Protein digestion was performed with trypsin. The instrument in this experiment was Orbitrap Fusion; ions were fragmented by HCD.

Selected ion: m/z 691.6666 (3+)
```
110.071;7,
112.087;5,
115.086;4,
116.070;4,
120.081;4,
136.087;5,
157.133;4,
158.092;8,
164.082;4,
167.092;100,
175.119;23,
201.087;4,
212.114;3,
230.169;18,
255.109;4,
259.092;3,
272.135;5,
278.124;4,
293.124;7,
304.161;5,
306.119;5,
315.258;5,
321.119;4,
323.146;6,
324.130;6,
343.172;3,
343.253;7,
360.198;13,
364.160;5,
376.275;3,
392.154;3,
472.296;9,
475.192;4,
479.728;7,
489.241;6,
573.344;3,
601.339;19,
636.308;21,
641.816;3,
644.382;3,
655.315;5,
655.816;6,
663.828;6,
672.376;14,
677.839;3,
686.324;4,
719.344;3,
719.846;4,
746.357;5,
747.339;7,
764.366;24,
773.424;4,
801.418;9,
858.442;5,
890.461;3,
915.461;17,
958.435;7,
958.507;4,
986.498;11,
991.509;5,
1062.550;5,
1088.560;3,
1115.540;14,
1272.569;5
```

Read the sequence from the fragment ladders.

At charge 3+, a precursor m/z of 691.6666 gives a neutral mass of 2071.978 Da.

From a start of water plus a proton (19.018), the y ions read from the C-terminal end:
y1 175.119: +156.101 = R
y3 360.198: +185.079 = a gap that could be A + N, or G + Q
y4 489.241: +129.043 = E
y5 636.308: +147.067 = F
y6 764.366: +128.058 = Q
y? 1272.569: +508.203 = a gap of unknown composition
The whole peptide (MH+) lies 800.42 above the last y ion, matching a gap of unknown composition

Beginning at a proton (1.007), read the b ions from the N-terminus:
b1 343.253: +342.246 = L/I with the terminal +229.16
b2 472.296: +129.043 = E
b3 601.339: +129.043 = E
b4 672.376: +71.037 = A
b5 801.418: +129.042 = E
b6 858.442: +57.024 = G
b7 915.461: +57.019 = G
b8 986.498: +71.037 = A
b9 1115.540: +129.042 = E

b 1115.540 plus y 764.366 differs from the neutral mass plus two protons by 194.09 = H(+57.02)

So far the sequence reads (+229.16)-LEEAEGGAEH(+57.02)QFE[185.079]R, with masses in place of the unread parts. Each L may be isoleucine.

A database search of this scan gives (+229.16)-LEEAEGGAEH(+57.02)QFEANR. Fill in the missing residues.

- AN: calculated 185.080, observed 185.079
The whole peptide comes to 2071.976 Da, against 2071.978 measured.

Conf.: 90%
Identified fragments:
ion	m/z
y6	764.37
y1	175.12
y5	636.31
b3	601.34
tag ion	230.17
b7	915.46
b4	672.38
b9	1115.54
y3	360.20
b8	986.50
b5	801.42
b2	472.30
y1-NH3	158.09
y6-NH3	747.34
immonium H	110.07
y7++	479.73
b1	343.25
int H(+57.02)Q	323.15
y4	489.24
b10++ isotope	655.82
int EH(+57.02)	324.13
y6-H2O	746.36
y11	1272.57
b6	858.44
y2-NH3	272.14
b10++	655.32
immonium R-NH3	112.09
int EH(+57.02)-H2O	306.12
a1	315.26
a8	958.51
b11++ isotope	719.85
int EA	201.09
a5	773.42
immonium F	120.08
a3	573.34
a4	644.38
b11++	719.34
int EE	259.09
y3-NH3	343.17